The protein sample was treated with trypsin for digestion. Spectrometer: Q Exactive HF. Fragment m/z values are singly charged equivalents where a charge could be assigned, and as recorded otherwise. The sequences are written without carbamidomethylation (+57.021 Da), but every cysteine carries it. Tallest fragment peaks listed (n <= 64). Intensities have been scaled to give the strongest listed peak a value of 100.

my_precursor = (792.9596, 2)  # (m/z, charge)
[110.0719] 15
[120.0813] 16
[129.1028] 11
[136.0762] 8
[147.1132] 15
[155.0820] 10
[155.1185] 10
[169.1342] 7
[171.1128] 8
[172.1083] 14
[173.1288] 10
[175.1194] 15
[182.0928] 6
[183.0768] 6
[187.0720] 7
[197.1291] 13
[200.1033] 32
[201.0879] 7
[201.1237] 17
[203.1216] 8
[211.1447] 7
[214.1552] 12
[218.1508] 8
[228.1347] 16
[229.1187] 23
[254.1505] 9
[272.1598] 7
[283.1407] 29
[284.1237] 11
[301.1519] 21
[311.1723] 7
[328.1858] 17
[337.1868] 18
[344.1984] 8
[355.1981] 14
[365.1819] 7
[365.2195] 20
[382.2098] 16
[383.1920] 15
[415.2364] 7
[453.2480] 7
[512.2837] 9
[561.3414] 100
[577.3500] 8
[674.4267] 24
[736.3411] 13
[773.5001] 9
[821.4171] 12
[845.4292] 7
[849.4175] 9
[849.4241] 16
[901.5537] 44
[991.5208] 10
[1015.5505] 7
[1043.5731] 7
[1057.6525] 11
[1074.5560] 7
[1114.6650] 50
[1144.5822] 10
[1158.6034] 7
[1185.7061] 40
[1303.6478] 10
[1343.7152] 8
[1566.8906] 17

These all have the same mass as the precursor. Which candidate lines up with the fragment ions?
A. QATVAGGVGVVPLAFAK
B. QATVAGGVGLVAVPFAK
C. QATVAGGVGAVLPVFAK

QATVAGGVGAVLPVFAK, option C. Matching b and y ions: 9 for A, 10 for B and 12 for C.

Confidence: 0.99
Ion assignments:
- 147.1132: y1
- 218.1508: y2
- 365.2195: y3
- 561.3414: y5
- 674.4267: y6
- 773.5001: y7
- 901.5537: y9
- 1057.6525: y11
- 1114.6650: y12
- 1185.7061: y13
- 200.1033: b2
- 301.1519: b3
- 129.1028: y1-H2O
- 201.1237: y2-NH3
- 182.0928: b2-H2O
- 183.0768: b2-NH3
- 283.1407: b3-H2O
- 284.1237: b3-NH3
- 382.2098: b4-H2O
- 383.1920: b4-NH3
- 453.2480: b5-H2O
- 172.1083: a2
- 169.1342: internal-PV-CO
- 171.1128: internal-VA
- 197.1291: internal-PV
- 211.1447: internal-LP
- 228.1347: internal-VAG
- 254.1505: internal-ATV-H2O
- 272.1598: internal-ATV
- 344.1984: internal-PVF
- 415.2364: internal-PVFA
- 120.0813: F immonium